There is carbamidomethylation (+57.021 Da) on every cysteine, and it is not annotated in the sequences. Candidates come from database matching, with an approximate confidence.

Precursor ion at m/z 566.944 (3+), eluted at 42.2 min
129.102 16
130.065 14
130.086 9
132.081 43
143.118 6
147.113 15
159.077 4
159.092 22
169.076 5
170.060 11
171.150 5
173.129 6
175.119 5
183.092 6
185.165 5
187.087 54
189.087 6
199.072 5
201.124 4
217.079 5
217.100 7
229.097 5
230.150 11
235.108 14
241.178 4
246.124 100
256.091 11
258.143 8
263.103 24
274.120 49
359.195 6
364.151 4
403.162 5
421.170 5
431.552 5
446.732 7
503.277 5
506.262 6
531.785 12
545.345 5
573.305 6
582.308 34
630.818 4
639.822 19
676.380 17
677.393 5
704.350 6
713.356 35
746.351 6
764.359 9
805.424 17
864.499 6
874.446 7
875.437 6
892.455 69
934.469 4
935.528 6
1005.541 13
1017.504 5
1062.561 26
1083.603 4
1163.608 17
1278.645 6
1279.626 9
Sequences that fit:
#1 SWFDTGLSEMRLEK (99%)
Mods: none | Chemical formula: C75H115N19O24S | Calculated mass: 1697.8083 Da | Matched intensity: 68% | Protein's organism: Homo sapiens
Ion assignments: y1-H2O (129.102), y1-NH3 (130.086), y1 (147.113), int TG (159.077), imm W (159.092), int LS-CO (173.129), int LS (201.124), int FD-CO (235.108), a2 (246.124), y2-H2O (258.143), int FD (263.103), b2 (274.120), int TGLS (359.195), int FDT (364.151), int FDTG (421.170), y7 2+ (446.732), y8 2+ (503.277), y9 2+ (531.785), y4 (545.345), y10-H2O 2+ (573.305), y10 2+ (582.308), y11-H2O 2+ (630.818), y11 2+ (639.822), y5 (676.380), y12-H2O 2+ (704.350), y12 2+ (713.356), y6 (805.424), y7-H2O (874.446), y7-NH3 (875.437), y7 (892.455), y8 (1005.541), y9 (1062.561), y10 (1163.608), y11 (1278.645)

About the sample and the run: The sample was prepared from Homo sapiens. The sample was digested using trypsin. The instrument in this experiment was Q Exactive; ions were fragmented by HCD.